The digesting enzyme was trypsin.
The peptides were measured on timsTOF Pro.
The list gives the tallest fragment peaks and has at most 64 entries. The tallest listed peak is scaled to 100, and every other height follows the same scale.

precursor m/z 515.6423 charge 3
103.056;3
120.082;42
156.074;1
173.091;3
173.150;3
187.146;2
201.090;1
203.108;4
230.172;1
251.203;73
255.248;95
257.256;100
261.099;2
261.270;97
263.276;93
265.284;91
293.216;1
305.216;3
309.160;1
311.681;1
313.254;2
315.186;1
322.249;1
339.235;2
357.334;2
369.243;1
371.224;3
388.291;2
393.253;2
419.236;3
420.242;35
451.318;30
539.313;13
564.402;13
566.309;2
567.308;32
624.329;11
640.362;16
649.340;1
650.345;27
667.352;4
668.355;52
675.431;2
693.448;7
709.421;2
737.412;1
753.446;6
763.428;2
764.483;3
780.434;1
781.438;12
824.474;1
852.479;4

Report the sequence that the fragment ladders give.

Precursor (3+) at m/z 515.6423: neutral mass 1543.905 Da.

y ladder, starting at 19.018 for water plus a proton, read from the C-terminus:
y1 451.318: +432.300 = K(+304.21)
y2 564.402: +113.084 = L/I
y3 693.448: +129.046 = E
y4 764.483: +71.035 = A
Gap between the last y ion and the whole peptide (MH+): 780.43 = unidentified residues

Reading the b ions from the N-terminus, with a proton (1.007) as the start:
b1 420.242: +419.235 = D with the terminal +304.21
b2 567.308: +147.066 = F
b3 668.355: +101.047 = T
b4 781.438: +113.083 = L/I
b5 852.479: +71.041 = A
Remainder from the last b ion to MH+ minus water: 674.42 = unidentified residues

Answer: the peptide is [+304.2071]-DFTLAELK[+304.2071], with calculated mass 1543.911 Da. Telling L from I takes more than these masses.

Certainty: 0.99
Assignments: {"120.082": "imm F", "305.216": "cleaved tag", "420.242": "b1", "451.318": "y1", "539.313": "a2", "564.402": "y2", "567.308": "b2", "640.362": "a3", "650.345": "b3-H2O", "668.355": "b3", "675.431": "y3-H2O", "693.448": "y3", "753.446": "a4", "763.428": "b4-H2O", "764.483": "y4", "781.438": "b4", "852.479": "b5"}